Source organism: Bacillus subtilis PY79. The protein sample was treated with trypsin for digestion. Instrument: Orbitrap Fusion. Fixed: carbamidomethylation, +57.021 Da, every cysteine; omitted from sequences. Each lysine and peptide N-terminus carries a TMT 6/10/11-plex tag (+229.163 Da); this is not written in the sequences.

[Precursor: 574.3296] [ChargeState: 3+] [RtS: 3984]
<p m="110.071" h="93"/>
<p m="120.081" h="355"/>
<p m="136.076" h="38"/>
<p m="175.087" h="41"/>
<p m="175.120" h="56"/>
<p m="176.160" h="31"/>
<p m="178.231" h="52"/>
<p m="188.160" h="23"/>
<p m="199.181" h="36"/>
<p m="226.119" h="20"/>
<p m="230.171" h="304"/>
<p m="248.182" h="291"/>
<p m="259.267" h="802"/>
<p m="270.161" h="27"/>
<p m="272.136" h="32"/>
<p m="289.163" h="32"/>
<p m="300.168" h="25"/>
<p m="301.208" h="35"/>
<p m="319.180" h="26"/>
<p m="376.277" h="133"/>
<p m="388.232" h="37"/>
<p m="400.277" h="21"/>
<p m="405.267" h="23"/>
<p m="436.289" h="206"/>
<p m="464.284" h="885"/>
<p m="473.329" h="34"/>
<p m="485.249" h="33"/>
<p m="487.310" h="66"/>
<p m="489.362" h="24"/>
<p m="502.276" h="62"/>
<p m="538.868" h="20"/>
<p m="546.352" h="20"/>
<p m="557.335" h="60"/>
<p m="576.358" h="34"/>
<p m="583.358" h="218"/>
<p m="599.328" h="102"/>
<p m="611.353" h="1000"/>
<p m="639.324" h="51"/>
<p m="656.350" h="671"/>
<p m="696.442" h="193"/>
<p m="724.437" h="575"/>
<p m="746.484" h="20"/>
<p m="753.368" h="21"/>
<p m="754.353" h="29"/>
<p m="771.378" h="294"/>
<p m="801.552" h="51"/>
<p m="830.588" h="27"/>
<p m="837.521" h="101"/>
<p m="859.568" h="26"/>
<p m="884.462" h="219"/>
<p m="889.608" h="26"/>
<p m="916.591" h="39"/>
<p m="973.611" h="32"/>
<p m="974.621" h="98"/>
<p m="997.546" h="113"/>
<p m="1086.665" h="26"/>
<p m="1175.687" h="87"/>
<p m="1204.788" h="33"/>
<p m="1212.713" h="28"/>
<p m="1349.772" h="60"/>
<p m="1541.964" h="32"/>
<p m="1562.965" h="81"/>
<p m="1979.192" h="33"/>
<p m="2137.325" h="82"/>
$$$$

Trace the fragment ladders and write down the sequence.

From precursor m/z 574.3296 and charge 3+, the neutral mass comes to 1719.967 Da.

y series read C-terminus first; origin at water plus a proton (19.018):
y1 175.120: +156.102 = R
y2 289.163: +114.043 = N
y3 388.232: +99.069 = V
y4 502.276: +114.044 = N
y5 599.328: +97.052 = P
y6 656.350: +57.022 = G
y7 771.378: +115.028 = a mass that would fit D
y8 884.462: +113.084 = L/I
y9 997.546: +113.084 = L/I
Intact peptide (MH+) less the final y ion: 723.43 = unidentified residues

From the N-terminus, the b series, with one proton (1.007) as its origin:
b2 464.284: +463.277 = maybe A + Y, or F + S, or H + P, after taking off the terminal +229.16; order not shown
b3 611.353: +147.069 = F
b4 724.437: +113.084 = L/I
b5 837.521: +113.084 = L/I

Combined: [gap 463.277]FLLL[gap 115.028]GPNVNR. These steps give only the mass of each gap. Each L may be isoleucine.

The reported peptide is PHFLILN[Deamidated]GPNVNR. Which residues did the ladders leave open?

[TMT6plex]-PH accounts for the 463.277 gap (calc. 463.275).
N[Deamidated] accounts for the 115.028 gap (calc. 115.027).
The peptide's calculated mass is 1719.962 Da.

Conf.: firm
Annotated peaks: 611.353 b3 | 464.284 b2 | 656.350 y6 | 724.437 b4 | 120.081 imm(F) | 230.171 whole tag | 771.378 y7 | 884.462 y8 | 583.358 a3 | 436.289 a2 | 696.442 a4 | 997.546 y9 | 599.328 y5 | 837.521 b5 | 110.071 imm(H) | 502.276 y4 | 175.120 y1 | 639.324 y6-NH3 | 388.232 y3 | 485.249 y4-NH3 | 272.136 y2-NH3 | 289.163 y2 | 754.353 y7-NH3 | 300.168 y5^2